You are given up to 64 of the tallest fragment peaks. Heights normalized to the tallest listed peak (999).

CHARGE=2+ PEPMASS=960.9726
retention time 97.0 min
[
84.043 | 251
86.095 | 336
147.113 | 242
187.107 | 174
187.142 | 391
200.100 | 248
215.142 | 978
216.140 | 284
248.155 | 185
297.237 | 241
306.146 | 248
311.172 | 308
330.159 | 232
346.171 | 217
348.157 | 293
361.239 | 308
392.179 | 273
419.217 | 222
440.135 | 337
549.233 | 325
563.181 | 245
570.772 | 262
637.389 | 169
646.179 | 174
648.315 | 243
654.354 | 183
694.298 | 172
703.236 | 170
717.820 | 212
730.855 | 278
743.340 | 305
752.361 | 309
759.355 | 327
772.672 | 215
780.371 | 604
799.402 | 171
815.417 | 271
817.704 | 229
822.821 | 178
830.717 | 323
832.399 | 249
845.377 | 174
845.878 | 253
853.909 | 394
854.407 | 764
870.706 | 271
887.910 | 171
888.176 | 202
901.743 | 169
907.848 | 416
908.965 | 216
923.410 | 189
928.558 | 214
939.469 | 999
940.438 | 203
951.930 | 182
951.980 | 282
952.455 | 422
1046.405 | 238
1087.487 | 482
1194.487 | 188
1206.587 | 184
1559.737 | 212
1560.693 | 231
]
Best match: TLFGPFK[Carbamyl]FDGDYEITK, unlikely
Neutral mass: 1919.931 Da
Fragment annotation: Imm-L/I at 86.095 | y(1) at 147.113 | a(2) at 187.142 | b(2) at 215.142 | y(3) at 361.239 | y(12)-NH3^2+ at 743.340 | y(13)^2+ at 780.371 | y(14)-NH3^2+ at 845.377 | y(14)-NH3^2+ isotope at 845.878 | y(14)^2+ at 853.909 | y(14)^2+ isotope at 854.407 | b(15)^2+ at 887.910 | y(8)-NH3 at 923.410 | y(8) at 940.438 | prec-H2O^2+ at 951.980 | prec-NH3^2+ at 952.455 | y(9) at 1087.487 | y(13) at 1559.737 | b(13) at 1560.693

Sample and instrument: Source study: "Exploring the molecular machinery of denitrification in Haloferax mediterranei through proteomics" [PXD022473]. The sample was taken from Haloferax mediterranei ATCC 33500. Sample conditions: strain: R-4 (ATCC 33500); material: membrane fraction (detergent micelles); genotype: wild type; treatment: anaerobic with 50 mM nitrate (denitrifying); time: 6 days anaerobic incubation; medium: 20% salt water with 0.5% yeast extract; extract: Triton X-100 solubilised membrane proteins; method: reversed-phase peptide LC, positive ESI QTOF, Auto MS/MS. Protease: trypsin. Fragmentation was carried out by CID.